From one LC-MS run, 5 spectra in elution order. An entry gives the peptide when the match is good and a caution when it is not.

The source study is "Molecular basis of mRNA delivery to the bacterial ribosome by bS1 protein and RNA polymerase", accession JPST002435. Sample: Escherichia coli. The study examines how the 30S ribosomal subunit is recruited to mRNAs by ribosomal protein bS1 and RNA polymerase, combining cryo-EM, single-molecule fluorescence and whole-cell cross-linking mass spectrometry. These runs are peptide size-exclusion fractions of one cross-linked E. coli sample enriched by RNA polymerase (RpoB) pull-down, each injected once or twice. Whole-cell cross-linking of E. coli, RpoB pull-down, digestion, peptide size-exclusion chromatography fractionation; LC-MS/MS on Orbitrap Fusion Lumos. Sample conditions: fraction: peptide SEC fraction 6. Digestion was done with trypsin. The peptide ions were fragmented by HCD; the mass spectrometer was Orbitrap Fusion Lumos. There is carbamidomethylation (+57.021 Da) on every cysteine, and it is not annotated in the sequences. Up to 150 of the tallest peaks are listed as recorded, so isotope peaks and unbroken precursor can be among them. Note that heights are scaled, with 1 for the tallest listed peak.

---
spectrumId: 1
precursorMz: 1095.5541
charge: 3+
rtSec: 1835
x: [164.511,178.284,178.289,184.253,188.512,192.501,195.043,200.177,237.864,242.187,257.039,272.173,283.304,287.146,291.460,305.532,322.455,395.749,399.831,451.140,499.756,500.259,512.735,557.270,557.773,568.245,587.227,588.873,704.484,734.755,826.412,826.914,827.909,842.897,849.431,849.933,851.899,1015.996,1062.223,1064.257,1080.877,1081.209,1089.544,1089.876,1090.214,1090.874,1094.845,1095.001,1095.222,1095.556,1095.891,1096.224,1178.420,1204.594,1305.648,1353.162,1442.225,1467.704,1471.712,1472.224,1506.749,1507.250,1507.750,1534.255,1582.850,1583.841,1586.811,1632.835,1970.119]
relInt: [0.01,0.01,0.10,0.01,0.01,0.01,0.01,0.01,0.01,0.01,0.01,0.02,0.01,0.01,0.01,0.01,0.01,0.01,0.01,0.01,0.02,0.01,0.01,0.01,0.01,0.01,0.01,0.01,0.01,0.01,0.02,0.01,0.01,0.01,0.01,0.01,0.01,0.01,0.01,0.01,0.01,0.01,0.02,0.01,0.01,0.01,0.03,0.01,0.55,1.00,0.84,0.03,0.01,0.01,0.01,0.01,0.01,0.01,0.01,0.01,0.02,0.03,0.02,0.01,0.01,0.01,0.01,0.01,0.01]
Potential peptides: {"GKRPLMGAIAEEFADVAVVTDDNPRTEEPR via the M+1 peak": "60%", "anything else": "40%"}
Annotation:
y2: 272.173
y8(2+): 499.756
y8(2+) isotope: 500.259
y9(2+): 557.270
y9(2+) isotope: 557.773
y15(2+): 849.431
y15(2+) isotope: 849.933
y18(2+): 1015.996
precursor-17(3+): 1089.544
precursor-17(3+) isotope: 1089.876
precursor-17(3+) 2nd isotope: 1090.214
precursor(3+): 1095.222
precursor(3+) isotope: 1095.556
precursor(3+) 2nd isotope: 1095.891
precursor(3+) 3rd isotope: 1096.224
b27(2+): 1442.225
y27(2+): 1471.712
y27(2+) isotope: 1472.224
b28(2+): 1506.749
b28(2+) isotope: 1507.250
b28(2+) 2nd isotope: 1507.750
b15: 1586.811

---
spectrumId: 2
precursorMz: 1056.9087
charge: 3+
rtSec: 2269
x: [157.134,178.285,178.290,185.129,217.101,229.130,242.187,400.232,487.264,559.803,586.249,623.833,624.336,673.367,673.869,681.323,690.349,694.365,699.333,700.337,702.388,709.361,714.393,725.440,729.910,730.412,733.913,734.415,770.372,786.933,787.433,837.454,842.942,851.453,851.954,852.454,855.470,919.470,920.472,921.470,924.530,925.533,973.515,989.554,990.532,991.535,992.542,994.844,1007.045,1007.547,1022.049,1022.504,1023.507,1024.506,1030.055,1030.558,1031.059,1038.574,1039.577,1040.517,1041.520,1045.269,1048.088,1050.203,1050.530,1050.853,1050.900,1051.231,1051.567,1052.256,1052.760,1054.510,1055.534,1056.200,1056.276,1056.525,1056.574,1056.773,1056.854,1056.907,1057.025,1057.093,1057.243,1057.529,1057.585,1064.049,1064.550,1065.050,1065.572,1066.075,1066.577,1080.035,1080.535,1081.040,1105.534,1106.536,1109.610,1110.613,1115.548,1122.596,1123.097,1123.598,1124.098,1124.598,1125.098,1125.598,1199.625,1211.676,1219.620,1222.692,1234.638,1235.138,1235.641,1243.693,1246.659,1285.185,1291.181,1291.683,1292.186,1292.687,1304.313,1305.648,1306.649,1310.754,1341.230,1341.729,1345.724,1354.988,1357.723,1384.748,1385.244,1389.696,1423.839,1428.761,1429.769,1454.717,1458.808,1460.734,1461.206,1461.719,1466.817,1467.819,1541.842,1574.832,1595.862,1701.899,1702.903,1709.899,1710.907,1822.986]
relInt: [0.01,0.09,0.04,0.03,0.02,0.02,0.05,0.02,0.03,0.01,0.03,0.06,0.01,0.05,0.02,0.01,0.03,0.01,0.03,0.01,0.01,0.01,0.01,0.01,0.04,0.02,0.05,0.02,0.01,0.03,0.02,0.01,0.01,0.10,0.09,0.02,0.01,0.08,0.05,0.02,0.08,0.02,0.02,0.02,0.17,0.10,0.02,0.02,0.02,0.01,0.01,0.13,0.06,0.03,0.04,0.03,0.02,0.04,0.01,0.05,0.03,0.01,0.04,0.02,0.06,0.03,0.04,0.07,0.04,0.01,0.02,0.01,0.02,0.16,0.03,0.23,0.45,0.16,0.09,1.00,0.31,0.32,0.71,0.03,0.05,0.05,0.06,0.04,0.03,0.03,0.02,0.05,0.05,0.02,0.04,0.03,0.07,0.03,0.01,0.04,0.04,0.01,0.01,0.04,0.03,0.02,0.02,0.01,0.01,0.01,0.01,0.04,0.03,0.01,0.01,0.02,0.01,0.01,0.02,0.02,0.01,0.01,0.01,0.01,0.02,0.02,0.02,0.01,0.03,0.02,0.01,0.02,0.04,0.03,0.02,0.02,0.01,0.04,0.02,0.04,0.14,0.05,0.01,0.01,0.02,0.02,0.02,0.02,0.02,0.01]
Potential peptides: {"ITEGRHPVVEQVLNEPFIANPLNLSPQR via the M+1 peak": "99%"}
Monoisotopic mass: 3166.6887 Da; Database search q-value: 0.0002
Annotation:
y3: 400.232
y4: 487.264
b10(2+): 559.803
b11(2+): 623.833
b11(2+) isotope: 624.336
b12(2+): 673.367
b12(2+) isotope: 673.869
b6: 694.365
y6: 714.393
b13(2+): 729.910
b13(2+) isotope: 730.412
y13(2+): 733.913
y13(2+) isotope: 734.415
b14(2+): 786.933
b14(2+) isotope: 787.433
b15-17(2+): 842.942
b15(2+): 851.453
b15(2+) isotope: 851.954
b15(2+) 2nd isotope: 852.454
y8: 924.530
y8 isotope: 925.533
b17(2+): 973.515
b9: 989.554
b18(2+): 1030.055
b18(2+) isotope: 1030.558
b18(2+) 2nd isotope: 1031.059
y9: 1038.574
y9 isotope: 1039.577
precursor-17(3+): 1050.900
precursor-17(3+) isotope: 1051.231
precursor-17(3+) 2nd isotope: 1051.567
precursor(3+): 1056.574
precursor(3+) isotope: 1056.907
precursor(3+) 2nd isotope: 1057.243
precursor(3+) 3rd isotope: 1057.585
b19(2+): 1065.572
b19(2+) isotope: 1066.075
b19(2+) 2nd isotope: 1066.577
y10: 1109.610
y10 isotope: 1110.613
b20(2+): 1122.596
b20(2+) isotope: 1123.097
b20(2+) 2nd isotope: 1123.598
b20(2+) 3rd isotope: 1124.098
y11: 1222.692
b11: 1246.659
b24(2+): 1341.230
b24(2+) isotope: 1341.729
b12: 1345.724
b25(2+): 1384.748
b25(2+) isotope: 1385.244
b13: 1458.808
y13: 1466.817
y13 isotope: 1467.819
y14: 1595.862
b15: 1701.899
b15 isotope: 1702.903
y15: 1709.899
y15 isotope: 1710.907
y16: 1822.986

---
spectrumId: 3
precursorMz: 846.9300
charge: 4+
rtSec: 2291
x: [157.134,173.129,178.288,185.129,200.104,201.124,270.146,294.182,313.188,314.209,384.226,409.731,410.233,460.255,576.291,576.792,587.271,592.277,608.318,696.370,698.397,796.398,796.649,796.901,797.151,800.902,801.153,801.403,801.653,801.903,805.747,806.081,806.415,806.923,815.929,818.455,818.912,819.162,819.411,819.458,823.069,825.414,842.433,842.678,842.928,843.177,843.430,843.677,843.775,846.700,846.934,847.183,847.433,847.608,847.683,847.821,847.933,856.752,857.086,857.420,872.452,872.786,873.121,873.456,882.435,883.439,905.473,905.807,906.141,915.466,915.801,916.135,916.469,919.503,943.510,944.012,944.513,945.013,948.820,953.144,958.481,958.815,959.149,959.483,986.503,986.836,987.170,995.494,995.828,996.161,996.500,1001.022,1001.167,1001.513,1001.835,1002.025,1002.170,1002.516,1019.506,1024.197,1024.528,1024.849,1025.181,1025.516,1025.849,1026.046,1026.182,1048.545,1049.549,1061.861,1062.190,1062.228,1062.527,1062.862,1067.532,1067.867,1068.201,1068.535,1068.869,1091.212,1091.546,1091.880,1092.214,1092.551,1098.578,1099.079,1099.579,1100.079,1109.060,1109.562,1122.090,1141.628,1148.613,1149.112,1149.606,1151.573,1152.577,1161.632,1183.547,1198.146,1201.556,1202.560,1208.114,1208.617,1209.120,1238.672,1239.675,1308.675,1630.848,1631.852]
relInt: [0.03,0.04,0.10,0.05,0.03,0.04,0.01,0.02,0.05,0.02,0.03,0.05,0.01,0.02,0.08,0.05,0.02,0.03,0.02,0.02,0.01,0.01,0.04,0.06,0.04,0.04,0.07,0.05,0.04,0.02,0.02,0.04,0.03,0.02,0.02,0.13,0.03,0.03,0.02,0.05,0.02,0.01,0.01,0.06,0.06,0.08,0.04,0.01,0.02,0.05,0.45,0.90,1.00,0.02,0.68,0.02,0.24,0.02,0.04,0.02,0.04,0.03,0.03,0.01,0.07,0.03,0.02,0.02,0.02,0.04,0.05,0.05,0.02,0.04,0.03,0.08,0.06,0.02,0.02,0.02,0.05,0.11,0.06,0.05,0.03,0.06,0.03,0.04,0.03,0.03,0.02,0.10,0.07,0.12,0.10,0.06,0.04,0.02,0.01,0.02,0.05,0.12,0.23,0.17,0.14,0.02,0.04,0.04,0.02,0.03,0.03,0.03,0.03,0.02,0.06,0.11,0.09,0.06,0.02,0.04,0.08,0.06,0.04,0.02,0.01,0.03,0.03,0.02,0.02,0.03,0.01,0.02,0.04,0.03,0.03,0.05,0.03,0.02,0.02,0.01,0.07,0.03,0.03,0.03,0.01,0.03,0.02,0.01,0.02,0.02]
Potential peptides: {"IAQAQEESLGDNKPADDLLNLEGVDRDLAFK": "99%"}
Monoisotopic mass: 3383.6845 Da; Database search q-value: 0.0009; Peptide ends: one end was not made by the enzyme
Annotation:
a2: 157.134
b2: 185.129
y2: 294.182
b3: 313.188
b4: 384.226
y29(4+): 800.902
y29(4+) isotope: 801.153
y29(4+) 2nd isotope: 801.403
y29(4+) 3rd isotope: 801.653
y22(3+): 805.747
y22(3+) isotope: 806.081
y22(3+) 2nd isotope: 806.415
precursor-18(4+): 842.433
precursor-17(4+): 842.678
precursor-17(4+) isotope: 842.928
precursor-17(4+) 2nd isotope: 843.177
precursor-17(4+) 3rd isotope: 843.430
precursor(4+): 846.934
precursor(4+) isotope: 847.183
precursor(4+) 2nd isotope: 847.433
precursor(4+) 3rd isotope: 847.683
y24(3+): 872.452
y24(3+) isotope: 872.786
y24(3+) 2nd isotope: 873.121
y24(3+) 3rd isotope: 873.456
y25(3+): 915.466
y25(3+) isotope: 915.801
y25(3+) 2nd isotope: 916.135
y25(3+) 3rd isotope: 916.469
y26(3+): 958.481
y26(3+) isotope: 958.815
y26(3+) 2nd isotope: 959.149
y26(3+) 3rd isotope: 959.483
y18(2+): 1001.022
y27(3+): 1001.167
y28(3+): 1024.849
y28(3+) isotope: 1025.181
y28(3+) 2nd isotope: 1025.516
y28(3+) 3rd isotope: 1025.849
y29(3+): 1067.532
y29(3+) isotope: 1067.867
y29(3+) 2nd isotope: 1068.201
y29(3+) 3rd isotope: 1068.535
y30(3+): 1091.212
y30(3+) isotope: 1091.546
y30(3+) 2nd isotope: 1091.880
y30(3+) 3rd isotope: 1092.214
b21-18(2+): 1109.562
y20(2+): 1122.090
y22(2+): 1208.114
y22(2+) isotope: 1208.617
y22(2+) 2nd isotope: 1209.120

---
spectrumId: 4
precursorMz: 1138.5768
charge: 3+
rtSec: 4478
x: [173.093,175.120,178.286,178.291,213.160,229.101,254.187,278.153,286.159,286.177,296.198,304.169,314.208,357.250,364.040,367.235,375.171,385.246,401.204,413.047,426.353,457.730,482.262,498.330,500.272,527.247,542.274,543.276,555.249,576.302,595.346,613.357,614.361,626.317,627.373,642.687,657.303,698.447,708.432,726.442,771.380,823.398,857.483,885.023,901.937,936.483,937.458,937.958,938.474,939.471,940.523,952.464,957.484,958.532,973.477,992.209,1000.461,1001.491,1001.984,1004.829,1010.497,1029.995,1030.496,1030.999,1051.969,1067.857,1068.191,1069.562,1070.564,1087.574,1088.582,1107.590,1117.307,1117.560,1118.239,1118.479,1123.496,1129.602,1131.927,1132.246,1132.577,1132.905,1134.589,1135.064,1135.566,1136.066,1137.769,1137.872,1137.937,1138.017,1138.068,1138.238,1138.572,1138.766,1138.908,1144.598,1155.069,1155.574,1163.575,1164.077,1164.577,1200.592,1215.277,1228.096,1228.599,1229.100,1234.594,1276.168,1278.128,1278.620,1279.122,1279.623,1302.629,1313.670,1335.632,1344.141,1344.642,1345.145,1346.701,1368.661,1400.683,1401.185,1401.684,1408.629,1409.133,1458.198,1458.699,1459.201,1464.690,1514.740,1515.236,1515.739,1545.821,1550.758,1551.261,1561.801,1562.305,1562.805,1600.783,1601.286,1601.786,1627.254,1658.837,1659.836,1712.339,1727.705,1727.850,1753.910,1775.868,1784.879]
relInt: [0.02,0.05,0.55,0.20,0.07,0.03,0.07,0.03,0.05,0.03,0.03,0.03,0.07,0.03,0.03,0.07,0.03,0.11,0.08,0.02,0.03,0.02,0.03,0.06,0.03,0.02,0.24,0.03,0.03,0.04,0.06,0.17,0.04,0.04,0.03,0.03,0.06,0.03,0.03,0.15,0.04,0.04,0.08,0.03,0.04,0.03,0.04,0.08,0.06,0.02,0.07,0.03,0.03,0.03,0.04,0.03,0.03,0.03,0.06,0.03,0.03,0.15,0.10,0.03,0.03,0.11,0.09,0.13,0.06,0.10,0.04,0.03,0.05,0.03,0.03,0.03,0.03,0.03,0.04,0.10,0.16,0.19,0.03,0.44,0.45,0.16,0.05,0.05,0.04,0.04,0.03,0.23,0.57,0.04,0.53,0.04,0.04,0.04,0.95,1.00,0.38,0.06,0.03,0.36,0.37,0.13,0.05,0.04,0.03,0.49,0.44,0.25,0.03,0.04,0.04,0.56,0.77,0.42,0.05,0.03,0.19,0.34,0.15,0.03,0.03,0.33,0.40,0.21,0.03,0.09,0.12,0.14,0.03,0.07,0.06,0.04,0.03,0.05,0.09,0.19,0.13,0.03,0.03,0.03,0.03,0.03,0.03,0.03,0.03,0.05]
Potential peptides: {"IVTALDIMTEGPLGGAAFNNEFGRPALN(deam)GYFR via the M+1 peak": "90%"}
Monoisotopic mass: 3411.6922 Da
Annotation:
TA internal: 173.093
y1: 175.120
b2: 213.160
TAL internal: 286.177
b3-18: 296.198
b3: 314.208
a4: 357.250
b4-18: 367.235
b4: 385.246
TALD internal: 401.204
b5: 498.330
y4: 542.274
y4 isotope: 543.276
y10(2+): 576.302
b6-18: 595.346
b6: 613.357
b6 isotope: 614.361
y5: 657.303
a7: 698.447
b7-18: 708.432
b7: 726.442
y13(2+): 771.380
b8: 857.483
y15(2+): 901.937
y16(2+): 937.458
y16(2+) isotope: 937.958
y8: 938.474
y8 isotope: 939.471
b9-18: 940.523
b9: 958.532
y18(2+): 1001.491
y18(2+) isotope: 1001.984
y19(2+): 1029.995
y19(2+) isotope: 1030.496
y19(2+) 2nd isotope: 1030.999
b10-18: 1069.562
b10-18 isotope: 1070.564
b10: 1087.574
b10 isotope: 1088.582
precursor-18(3+): 1132.246
precursor-18(3+) isotope: 1132.577
precursor-18(3+) 2nd isotope: 1132.905
y21(2+): 1135.064
y21(2+) isotope: 1135.566
y21(2+) 2nd isotope: 1136.066
precursor(3+): 1138.238
precursor(3+) isotope: 1138.572
precursor(3+) 2nd isotope: 1138.908
b11: 1144.598
y22-17(2+): 1155.069
y22-17(2+) isotope: 1155.574
y22(2+): 1163.575
y22(2+) isotope: 1164.077
y22(2+) 2nd isotope: 1164.577
y23(2+): 1228.096
y23(2+) isotope: 1228.599
y23(2+) 2nd isotope: 1229.100
b25-17(2+): 1278.128
y24(2+): 1278.620
y24(2+) isotope: 1279.122
y24(2+) 2nd isotope: 1279.623
y25-17(2+): 1335.632
y25(2+): 1344.141
y25(2+) isotope: 1344.642
y25(2+) 2nd isotope: 1345.145
y26(2+): 1400.683
y26(2+) isotope: 1401.185
y26(2+) 2nd isotope: 1401.684
y27(2+): 1458.198
y27(2+) isotope: 1458.699
y27(2+) 2nd isotope: 1459.201
y28(2+): 1514.740
y28(2+) isotope: 1515.236
y28(2+) 2nd isotope: 1515.739
y30(2+): 1600.783
y30(2+) isotope: 1601.286
y30(2+) 2nd isotope: 1601.786

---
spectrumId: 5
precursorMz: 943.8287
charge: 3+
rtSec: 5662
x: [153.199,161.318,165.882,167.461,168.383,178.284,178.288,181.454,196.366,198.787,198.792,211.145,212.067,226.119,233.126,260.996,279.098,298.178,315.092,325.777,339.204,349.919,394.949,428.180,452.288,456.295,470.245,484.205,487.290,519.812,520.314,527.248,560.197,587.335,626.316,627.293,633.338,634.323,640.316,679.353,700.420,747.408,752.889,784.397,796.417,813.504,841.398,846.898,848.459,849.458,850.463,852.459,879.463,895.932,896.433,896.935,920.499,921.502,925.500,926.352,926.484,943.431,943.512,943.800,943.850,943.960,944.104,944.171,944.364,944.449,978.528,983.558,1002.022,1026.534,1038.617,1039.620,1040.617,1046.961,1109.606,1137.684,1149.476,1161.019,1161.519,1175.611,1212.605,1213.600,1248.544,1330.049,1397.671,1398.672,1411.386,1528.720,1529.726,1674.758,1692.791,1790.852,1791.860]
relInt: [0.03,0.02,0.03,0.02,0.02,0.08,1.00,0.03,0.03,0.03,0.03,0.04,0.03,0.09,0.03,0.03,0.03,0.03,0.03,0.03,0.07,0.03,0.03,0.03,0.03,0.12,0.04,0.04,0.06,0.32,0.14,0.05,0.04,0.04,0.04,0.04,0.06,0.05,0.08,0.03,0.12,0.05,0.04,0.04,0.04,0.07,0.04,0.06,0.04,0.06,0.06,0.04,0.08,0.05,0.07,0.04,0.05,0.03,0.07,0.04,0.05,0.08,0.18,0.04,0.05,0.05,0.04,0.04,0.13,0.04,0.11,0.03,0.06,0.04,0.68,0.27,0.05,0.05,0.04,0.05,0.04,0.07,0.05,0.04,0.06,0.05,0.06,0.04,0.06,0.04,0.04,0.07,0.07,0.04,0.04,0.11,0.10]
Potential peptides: {"TTLLNPYFGEFGGMYVPQILMPALR via the M+1 peak": "90%"}
Monoisotopic mass: 2827.4441 Da; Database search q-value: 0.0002
Annotation:
b3-18: 298.178
PQI internal: 339.204
PQIL internal: 452.288
y4: 456.295
y9(2+): 519.812
y9(2+) isotope: 520.314
y5: 587.335
y6: 700.420
y7: 813.504
y9: 1038.617
y9 isotope: 1039.620
y9 2nd isotope: 1040.617
y10: 1137.684
b13: 1397.671
b13 isotope: 1398.672
b14: 1528.720
b14 isotope: 1529.726
b15-17: 1674.758
b16: 1790.852
b16 isotope: 1791.860